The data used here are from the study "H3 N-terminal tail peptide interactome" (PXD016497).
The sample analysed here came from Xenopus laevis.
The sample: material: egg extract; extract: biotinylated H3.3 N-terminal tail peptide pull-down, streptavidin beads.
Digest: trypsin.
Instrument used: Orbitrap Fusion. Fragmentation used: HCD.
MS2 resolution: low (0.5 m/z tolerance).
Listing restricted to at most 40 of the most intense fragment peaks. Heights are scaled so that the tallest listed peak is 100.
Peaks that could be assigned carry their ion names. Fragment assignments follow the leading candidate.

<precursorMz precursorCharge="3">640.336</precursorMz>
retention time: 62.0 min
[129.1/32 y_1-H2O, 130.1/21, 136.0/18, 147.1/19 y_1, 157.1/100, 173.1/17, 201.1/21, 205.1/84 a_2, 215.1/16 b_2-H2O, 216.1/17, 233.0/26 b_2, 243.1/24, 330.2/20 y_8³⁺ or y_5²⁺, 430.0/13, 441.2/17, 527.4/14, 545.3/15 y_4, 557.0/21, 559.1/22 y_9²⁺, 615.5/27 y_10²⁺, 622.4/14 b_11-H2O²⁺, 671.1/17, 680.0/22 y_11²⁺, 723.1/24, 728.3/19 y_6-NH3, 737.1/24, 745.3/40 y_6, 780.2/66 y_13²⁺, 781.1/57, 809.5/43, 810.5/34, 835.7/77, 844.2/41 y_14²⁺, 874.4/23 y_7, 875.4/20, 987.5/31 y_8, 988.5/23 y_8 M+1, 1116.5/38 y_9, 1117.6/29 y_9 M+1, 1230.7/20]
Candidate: TMQSLEIELESLRNQK
Confidence: almost certain
Explained intensity: 50% | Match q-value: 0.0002 | Observed mass: 1917.986 Da